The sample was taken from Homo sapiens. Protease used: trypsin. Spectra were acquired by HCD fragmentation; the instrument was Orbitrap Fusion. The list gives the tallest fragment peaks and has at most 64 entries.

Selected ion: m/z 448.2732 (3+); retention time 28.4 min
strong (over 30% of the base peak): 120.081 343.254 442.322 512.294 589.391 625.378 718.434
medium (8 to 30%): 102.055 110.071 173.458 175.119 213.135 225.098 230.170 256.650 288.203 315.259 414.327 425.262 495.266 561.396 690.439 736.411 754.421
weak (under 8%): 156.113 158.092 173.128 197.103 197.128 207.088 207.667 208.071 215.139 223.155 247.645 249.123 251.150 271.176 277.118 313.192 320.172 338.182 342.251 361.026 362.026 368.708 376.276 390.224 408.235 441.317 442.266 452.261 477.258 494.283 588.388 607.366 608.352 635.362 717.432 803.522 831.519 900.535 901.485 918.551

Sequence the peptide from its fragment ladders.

From precursor m/z 448.2732 and charge 3+, the neutral mass comes to 1341.798 Da.

y-ion series, C-terminus onward, starting at 19.018 (water plus a proton):
y1 175.119: +156.101 = R
y2 288.203: +113.084 = L/I
y3 425.262: +137.059 = H
y4 512.294: +87.032 = S
y5 625.378: +113.084 = L/I
y6 754.421: +129.043 = E
y7 901.485: +147.064 = F
From the last y ion up to MH+: 441.32 = a gap that could be L/I + V, after taking off the terminal +229.16

b series | from N-terminus | start H+ (1.007):
b1 343.254: +342.247 = L/I with the terminal +229.16
b2 442.322: +99.068 = V
b3 589.391: +147.069 = F
b4 718.434: +129.043 = E
b5 831.519: +113.085 = L/I
b6 918.551: +87.032 = S
Last b -> MH+ - H2O (whole peptide): 406.24 = a gap of unknown composition

The peptide matched here is (tmt)-LVFEISHLR; its mass is calculated as 1341.797 Da. Caveat: nothing in these steps tells L from I.

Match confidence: 0.99
Ion assignments: 102.055 is immonium E | 110.071 is immonium H | 120.081 is immonium F | 158.092 is y(1)-NH3 | 175.119 is y(1) | 197.103 is internal SH-CO | 207.088 is internal SH-H2O | 213.135 is y(3)++ | 223.155 is internal HL-CO | 225.098 is internal SH | 230.170 is intact tag | 247.645 is y(4)-H2O++ | 249.123 is internal FE-CO | 251.150 is internal HL | 256.650 is y(4)++ | 271.176 is y(2)-NH3 | 277.118 is internal FE | 288.203 is y(2) | 313.192 is y(5)++ | 315.259 is a(1) | 320.172 is internal ISH-H2O | 338.182 is internal ISH | 343.254 is b(1) | 368.708 is y(6)-H2O++ | 408.235 is y(3)-NH3 | 414.327 is a(2) | 425.262 is y(3) | 442.266 is precursor-H2O+++ | 442.322 is b(2) | 494.283 is y(4)-H2O | 495.266 is y(4)-NH3 | 512.294 is y(4) | 561.396 is a(3) | 589.391 is b(3) | 607.366 is y(5)-H2O | 608.352 is y(5)-NH3 | 625.378 is y(5) | 690.439 is a(4) | 718.434 is b(4) | 736.411 is y(6)-H2O | 754.421 is y(6) | 803.522 is a(5) | 831.519 is b(5) | 900.535 is b(6)-H2O | 901.485 is y(7) | 918.551 is b(6)